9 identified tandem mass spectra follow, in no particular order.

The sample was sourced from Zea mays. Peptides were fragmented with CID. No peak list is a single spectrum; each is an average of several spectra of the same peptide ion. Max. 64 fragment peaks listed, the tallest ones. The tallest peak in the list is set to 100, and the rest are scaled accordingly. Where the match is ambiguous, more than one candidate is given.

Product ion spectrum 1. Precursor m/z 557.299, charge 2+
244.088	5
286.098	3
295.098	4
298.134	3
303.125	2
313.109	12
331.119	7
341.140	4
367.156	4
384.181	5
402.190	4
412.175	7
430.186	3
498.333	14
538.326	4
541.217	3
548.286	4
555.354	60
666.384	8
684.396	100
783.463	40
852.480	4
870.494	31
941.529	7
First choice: GDASVEGPLIR
Assignment confidence: very strong
Cleavages seen: 6 of 10; Order not shown by the fragments: G1-D2, P8-R11
Peak annotations: 244.09 is b3 | 303.13 is a4 | 313.11 is b4-H2O | 331.12 is b4 | 402.19 is a5 | 412.18 is b5-H2O | 430.19 is b5 | 498.33 is y4 | 538.33 is y5-NH3 | 541.22 is b6-H2O | 548.29 is parent-H2O++ | 555.35 is y5 | 666.38 is y6-H2O | 684.40 is y6 | 783.46 is y7 | 852.48 is y8-H2O | 870.49 is y8 | 941.53 is y9

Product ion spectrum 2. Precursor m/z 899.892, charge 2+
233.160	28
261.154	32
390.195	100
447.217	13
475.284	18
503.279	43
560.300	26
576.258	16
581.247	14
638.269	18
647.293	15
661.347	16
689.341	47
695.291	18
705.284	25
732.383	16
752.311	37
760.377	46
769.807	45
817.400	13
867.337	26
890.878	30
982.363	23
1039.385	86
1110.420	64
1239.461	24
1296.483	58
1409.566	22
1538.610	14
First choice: FIELGEAGDDGGGFGDDK
Assignment confidence: very strong
Cleavages seen: 12 of 17; Order not shown by the fragments: F1-I2, F14-K18
Peak annotations: 233.16 is a2 | 261.15 is b2 | 390.20 is b3 | 475.28 is a4 | 503.28 is b4 | 560.30 is b5 | 581.25 is y5 | 638.27 is y6 | 661.35 is a6 | 689.34 is b6 | 695.29 is y7 | 705.28 is y15++ | 732.38 is a7 | 752.31 is y8 | 760.38 is b7 | 769.81 is y16++ | 817.40 is b8 | 867.34 is y9 | 890.88 is parent-H2O++ | 982.36 is y10 | 1039.39 is y11 | 1110.42 is y12 | 1239.46 is y13 | 1296.48 is y14 | 1409.57 is y15 | 1538.61 is y16

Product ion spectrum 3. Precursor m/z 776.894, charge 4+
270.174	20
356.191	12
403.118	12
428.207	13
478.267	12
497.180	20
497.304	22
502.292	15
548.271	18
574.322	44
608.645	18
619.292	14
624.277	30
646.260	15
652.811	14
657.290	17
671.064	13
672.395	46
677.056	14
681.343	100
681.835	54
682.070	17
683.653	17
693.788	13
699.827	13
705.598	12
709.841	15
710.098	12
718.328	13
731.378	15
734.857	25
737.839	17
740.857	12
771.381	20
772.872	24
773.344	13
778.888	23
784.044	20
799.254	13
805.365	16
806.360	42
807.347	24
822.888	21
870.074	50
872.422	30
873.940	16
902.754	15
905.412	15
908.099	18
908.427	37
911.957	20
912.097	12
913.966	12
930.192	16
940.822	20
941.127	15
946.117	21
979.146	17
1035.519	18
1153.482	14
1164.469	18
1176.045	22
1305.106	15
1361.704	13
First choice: GLVLNPYHMQEPQHVPLNYYHQVATR
Assignment confidence: strong
Cleavages seen: 8 of 25; Order not shown by the fragments: G1-V3, P6-E11, P12-H14, P16-Y20, Q22-R26
Peak annotations: 270.17 is b3 | 356.19 is y6++ | 497.30 is b5 | 574.32 is y5 | 681.34 is y11++ | 681.84 is y11++ isotope | 822.89 is b14++ | 870.07 is y21+++ | 872.42 is b15++ | 908.10 is y22+++ | 908.43 is y22+++ isotope | 911.96 is y15++ | 1035.52 is parent+++

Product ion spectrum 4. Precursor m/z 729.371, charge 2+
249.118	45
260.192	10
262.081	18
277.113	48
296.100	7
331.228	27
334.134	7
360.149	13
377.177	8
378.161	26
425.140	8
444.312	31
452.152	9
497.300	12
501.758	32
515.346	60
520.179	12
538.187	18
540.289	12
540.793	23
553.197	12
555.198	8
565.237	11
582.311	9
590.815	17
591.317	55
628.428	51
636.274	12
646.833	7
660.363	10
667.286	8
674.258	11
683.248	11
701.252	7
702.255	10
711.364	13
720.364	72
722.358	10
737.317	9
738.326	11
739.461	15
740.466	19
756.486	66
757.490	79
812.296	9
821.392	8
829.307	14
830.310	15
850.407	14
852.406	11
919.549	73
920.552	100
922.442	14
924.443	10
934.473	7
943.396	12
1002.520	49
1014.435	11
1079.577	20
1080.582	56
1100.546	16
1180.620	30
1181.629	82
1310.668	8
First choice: FETC(cam)YQ(deam)IALAIK
Assignment confidence: very strong
Cleavages seen: 10 of 11; Order not shown by the fragments: I11-K12
Peak annotations: 249.12 is a2 | 260.19 is y2 | 262.08 is int(TC(cam)) | 277.11 is b2 | 331.23 is y3 | 360.15 is b3-H2O | 378.16 is b3 | 444.31 is y4 | 515.35 is y5 | 520.18 is b4-H2O | 538.19 is b4 | 540.79 is y9++ | 582.31 is y10-H2O++ | 591.32 is y10++ | 628.43 is y6 | 646.83 is y11-H2O++ | 683.25 is b5-H2O | 701.25 is b5 | 720.36 is parent-H2O++ | 740.47 is y7-NH3 | 757.49 is y7 | 812.30 is b6-H2O | 830.31 is b6 | 920.55 is y8 | 943.40 is b7 | 1014.44 is b8 | 1080.58 is y9 | 1181.63 is y10 | 1310.67 is y11

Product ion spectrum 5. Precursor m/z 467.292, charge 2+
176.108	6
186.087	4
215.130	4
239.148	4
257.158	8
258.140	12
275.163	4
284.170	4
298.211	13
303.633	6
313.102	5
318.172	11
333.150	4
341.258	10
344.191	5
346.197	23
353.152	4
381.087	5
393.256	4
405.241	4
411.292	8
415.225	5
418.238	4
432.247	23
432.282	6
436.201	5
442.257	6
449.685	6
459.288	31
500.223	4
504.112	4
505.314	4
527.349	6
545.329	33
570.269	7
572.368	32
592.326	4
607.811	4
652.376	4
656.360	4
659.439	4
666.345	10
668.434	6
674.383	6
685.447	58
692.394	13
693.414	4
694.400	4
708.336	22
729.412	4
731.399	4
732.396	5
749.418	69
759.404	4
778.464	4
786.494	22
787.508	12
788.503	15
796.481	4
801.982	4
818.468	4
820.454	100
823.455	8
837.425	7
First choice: FTLIIAQK
Assignment confidence: very strong
Cleavages seen: 6 of 7; Order not shown by the fragments: Q7-K8
Peak annotations: 257.16 is y2-H2O | 258.14 is y2-NH3 | 275.16 is y2 | 298.21 is int(IIA) | 344.19 is b3-H2O | 346.20 is y3 | 411.29 is int(LIIA) | 442.26 is y4-NH3 | 459.29 is y4 | 572.37 is y5 | 668.43 is y6-NH3 | 685.45 is y6 | 786.49 is y7 | 787.51 is y7 isotope

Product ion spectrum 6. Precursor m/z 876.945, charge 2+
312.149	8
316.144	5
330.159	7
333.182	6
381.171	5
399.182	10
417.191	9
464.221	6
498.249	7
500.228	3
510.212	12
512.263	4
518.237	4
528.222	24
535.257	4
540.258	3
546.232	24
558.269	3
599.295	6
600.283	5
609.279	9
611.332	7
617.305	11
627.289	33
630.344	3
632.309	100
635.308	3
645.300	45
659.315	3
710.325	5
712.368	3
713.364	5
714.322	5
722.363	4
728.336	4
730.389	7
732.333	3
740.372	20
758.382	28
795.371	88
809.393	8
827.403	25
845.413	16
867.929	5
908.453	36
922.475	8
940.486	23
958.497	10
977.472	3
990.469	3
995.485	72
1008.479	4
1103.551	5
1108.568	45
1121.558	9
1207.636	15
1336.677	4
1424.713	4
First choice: ESLSEVLSLYPAMTGR
Assignment confidence: very strong
Cleavages seen: 11 of 15; Order not shown by the fragments: E1-L3, T14-R16
Peak annotations: 312.15 is b3-H2O | 316.14 is int(SEV) | 330.16 is b3 | 333.18 is y3 | 399.18 is b4-H2O | 417.19 is b4 | 464.22 is y4 | 498.25 is y9++ | 518.24 is y5-NH3 | 528.22 is b5-H2O | 535.26 is y5 | 546.23 is b5 | 617.31 is a6 | 627.29 is b6-H2O | 632.31 is y6 | 645.30 is b6 | 730.39 is a7 | 740.37 is b7-H2O | 758.38 is b7 | 795.37 is y7 | 827.40 is b8-H2O | 845.41 is b8 | 867.93 is parent-H2O++ | 908.45 is y8 | 940.49 is b9-H2O | 958.50 is b9 | 977.47 is y9-H2O | 995.49 is y9 | 1103.55 is b10-H2O | 1108.57 is y10 | 1121.56 is b10 | 1207.64 is y11 | 1336.68 is y12

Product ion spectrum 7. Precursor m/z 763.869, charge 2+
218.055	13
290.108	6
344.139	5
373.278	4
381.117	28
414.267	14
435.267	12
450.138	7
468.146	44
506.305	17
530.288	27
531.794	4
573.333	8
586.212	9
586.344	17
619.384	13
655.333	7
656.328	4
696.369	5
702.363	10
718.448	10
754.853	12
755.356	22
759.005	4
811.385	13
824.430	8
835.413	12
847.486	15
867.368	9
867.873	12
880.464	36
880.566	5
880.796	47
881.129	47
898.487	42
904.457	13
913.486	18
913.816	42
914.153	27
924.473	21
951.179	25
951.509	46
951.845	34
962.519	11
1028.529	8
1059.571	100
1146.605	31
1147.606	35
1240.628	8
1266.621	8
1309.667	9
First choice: GC(cam)YSPDEVLAFLR
Assignment confidence: very strong
Cleavages seen: 9 of 12; Order not shown by the fragments: G1-C2, F11-R13
Peak annotations: 218.06 is b2 | 344.14 is int(DEV) | 381.12 is b3 | 435.27 is y3 | 450.14 is b4-H2O | 468.15 is b4 | 506.31 is y4 | 530.29 is y9++ | 619.38 is y5 | 655.33 is y11++ | 718.45 is y6 | 754.85 is parent-H2O++ | 755.36 is parent-NH3++ | 847.49 is y7 | 962.52 is y8 | 1059.57 is y9 | 1146.61 is y10 | 1147.61 is y10 isotope | 1309.67 is y11

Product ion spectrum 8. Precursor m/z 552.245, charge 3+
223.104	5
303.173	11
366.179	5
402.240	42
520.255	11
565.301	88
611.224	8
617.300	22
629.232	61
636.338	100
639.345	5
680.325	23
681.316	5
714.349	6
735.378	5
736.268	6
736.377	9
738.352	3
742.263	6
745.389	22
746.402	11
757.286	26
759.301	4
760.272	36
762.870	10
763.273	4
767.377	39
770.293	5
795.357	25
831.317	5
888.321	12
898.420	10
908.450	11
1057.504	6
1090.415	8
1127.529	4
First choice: GAPESEADMMAYVAGR
Assignment confidence: strong
Cleavages seen: 6 of 15; Order not shown by the fragments: G1-D8, A14-R16
Peak annotations: 303.17 is y3 | 402.24 is y4 | 565.30 is y5 | 629.23 is int(PESEAD) | 636.34 is y6 | 757.29 is b8 | 767.38 is y7 | 888.32 is b9 | 898.42 is y8

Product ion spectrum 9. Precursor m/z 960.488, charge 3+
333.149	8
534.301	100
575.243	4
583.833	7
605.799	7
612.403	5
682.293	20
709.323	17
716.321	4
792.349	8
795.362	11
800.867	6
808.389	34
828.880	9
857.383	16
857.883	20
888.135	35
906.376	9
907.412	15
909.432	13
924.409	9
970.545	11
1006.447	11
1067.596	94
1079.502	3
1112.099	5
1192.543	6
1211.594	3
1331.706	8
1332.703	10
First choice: FGQSAAFVTSTLMEEGGVPPSSSPAALLK
Assignment confidence: strong
Cleavages seen: 8 of 28; Order not shown by the fragments: F1-Q3, S4-F7, S10-G17, P20-S23, P24-K29
Peak annotations: 333.15 is b3 | 534.30 is y11++ | 583.83 is y12++ | 612.40 is y6 | 709.32 is b7 | 808.39 is b8 | 909.43 is b9 | 970.55 is y10 | 1067.60 is y11 | 1079.50 is b11-H2O